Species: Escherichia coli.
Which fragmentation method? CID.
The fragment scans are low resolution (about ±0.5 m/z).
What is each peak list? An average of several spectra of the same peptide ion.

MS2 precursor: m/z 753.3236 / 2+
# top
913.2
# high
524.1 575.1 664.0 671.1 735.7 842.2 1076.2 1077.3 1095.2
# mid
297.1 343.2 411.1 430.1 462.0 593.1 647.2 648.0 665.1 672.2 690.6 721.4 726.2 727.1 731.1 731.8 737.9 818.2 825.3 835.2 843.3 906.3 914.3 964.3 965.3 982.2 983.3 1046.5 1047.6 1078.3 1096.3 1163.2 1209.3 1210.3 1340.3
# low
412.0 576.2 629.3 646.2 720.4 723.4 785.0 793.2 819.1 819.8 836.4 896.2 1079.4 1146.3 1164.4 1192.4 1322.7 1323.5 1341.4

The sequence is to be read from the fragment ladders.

From precursor m/z 753.3236 and charge 2+, the neutral mass comes to 1504.633 Da.

Take water plus a proton (19.018) as the start and read the y series from the C-terminus:
y2 297.1: +278.1 = a gap consistent with D + Y, or F + M, or M + M(+15.99)
y3 411.1: +114.0 = N
y4 524.1: +113.0 = L/I
y5 671.1: +147.0 = F
y6 785.0: +113.9 = N
y7 842.2: +57.2 = G
y8 913.2: +71.0 = A
y9 1076.2: +163.0 = Y
y10 1163.2: +87.0 = S
Last y ion to MH+: 342.4 = a gap consistent with R + W

For the b series, read from the N-terminus and start from a proton (1.007):
b? 343.2: +342.2 = a gap consistent with R + W
b? 430.1: +86.9 = S
b? 593.1: +163.0 = Y
b? 664.0: +70.9 = A
b? 835.2: +171.2 = a gap consistent with G + N
b? 982.2: +147.0 = F
b? 1095.2: +113.0 = L/I
b? 1209.3: +114.1 = N
b? 1340.3: +131.0 = M
MH+ less water exceeds the last b ion by 147.3, corresponding to a mass that would fit F, or M(+15.99)

What the steps support is [342.2 Da]SYAGNFLNM[147.3 Da]; they leave the rest open. Each L may be isoleucine.

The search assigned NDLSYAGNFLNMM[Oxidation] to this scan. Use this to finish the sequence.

Gap 342.2 -> NDL (342.154)
Gap 147.3 -> M[Oxidation] (147.035)
The peptide's calculated mass is 1504.633 Da.

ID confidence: strong
Peaks accounted for:
297.1 → y2
343.2 → b3
411.1 → y3
430.1 → b4
524.1 → y4
575.1 → b5-H2O
593.1 → b5
646.2 → b6-H2O
647.2 → b6-NH3
664.0 → b6
665.1 → b6 isotope
671.1 → y5
672.2 → y5 isotope
785.0 → y6
818.2 → b8-NH3
819.1 → b8-NH3 isotope
835.2 → b8
842.2 → y7
843.3 → y7 isotope
896.2 → y8-NH3
913.2 → y8
914.3 → y8 isotope
964.3 → b9-H2O
982.2 → b9
983.3 → b9 isotope
1076.2 → y9
1077.3 → y9 isotope
1095.2 → b10
1096.3 → b10 isotope
1146.3 → y10-NH3
1163.2 → y10
1192.4 → b11-NH3
1209.3 → b11
1210.3 → b11 isotope
1323.5 → b12-NH3
1340.3 → b12
1341.4 → b12 isotope